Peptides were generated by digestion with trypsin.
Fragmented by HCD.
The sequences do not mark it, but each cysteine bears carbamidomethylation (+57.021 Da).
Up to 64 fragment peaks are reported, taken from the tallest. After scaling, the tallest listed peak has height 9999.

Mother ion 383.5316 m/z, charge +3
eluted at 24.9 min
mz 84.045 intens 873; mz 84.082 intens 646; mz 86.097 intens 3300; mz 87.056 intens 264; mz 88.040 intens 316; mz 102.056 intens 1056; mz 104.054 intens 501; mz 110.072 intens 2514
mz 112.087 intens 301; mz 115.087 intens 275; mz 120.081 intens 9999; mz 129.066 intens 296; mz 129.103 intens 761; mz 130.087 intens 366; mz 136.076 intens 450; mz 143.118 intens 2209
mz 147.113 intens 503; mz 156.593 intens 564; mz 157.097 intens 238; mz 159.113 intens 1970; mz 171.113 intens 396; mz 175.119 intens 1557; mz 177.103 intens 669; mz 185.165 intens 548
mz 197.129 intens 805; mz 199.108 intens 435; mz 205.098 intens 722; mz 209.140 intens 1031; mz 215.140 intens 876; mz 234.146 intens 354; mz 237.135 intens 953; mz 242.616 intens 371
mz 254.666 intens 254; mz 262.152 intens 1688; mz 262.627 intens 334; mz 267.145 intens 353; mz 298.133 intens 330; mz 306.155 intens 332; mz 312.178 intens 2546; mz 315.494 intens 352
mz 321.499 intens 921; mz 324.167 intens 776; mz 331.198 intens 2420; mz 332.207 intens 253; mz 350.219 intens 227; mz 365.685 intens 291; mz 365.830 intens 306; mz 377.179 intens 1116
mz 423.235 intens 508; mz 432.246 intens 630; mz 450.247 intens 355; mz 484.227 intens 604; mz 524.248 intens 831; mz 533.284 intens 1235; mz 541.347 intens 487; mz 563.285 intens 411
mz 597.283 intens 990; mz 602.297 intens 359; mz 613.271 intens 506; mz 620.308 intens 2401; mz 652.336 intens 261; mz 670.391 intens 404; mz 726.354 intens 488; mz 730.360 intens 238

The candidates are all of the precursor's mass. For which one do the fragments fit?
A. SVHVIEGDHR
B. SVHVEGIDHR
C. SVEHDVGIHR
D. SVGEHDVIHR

Choose A, SVHVIEGDHR. For the b and y ions, the match counts are 9 for A, 6 for B, 3 for C and 3 for D.

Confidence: very strong
Ion assignments:
* 84.045 = immonium E-18
* 86.097 = immonium L/I
* 88.040 = immonium D
* 102.056 = immonium E
* 110.072 = immonium H
* 112.087 = immonium R-17
* 156.593 = y2^2
* 159.113 = a2
* 175.119 = y1
* 242.616 = y4^2
* 298.133 = y5-18^2
* 306.155 = b3-18
* 312.178 = y2
* 321.499 = y8^3
* 324.167 = b3
* 350.219 = int HVI
* 423.235 = b4
* 484.227 = y4
* 613.271 = y5
* 726.354 = y6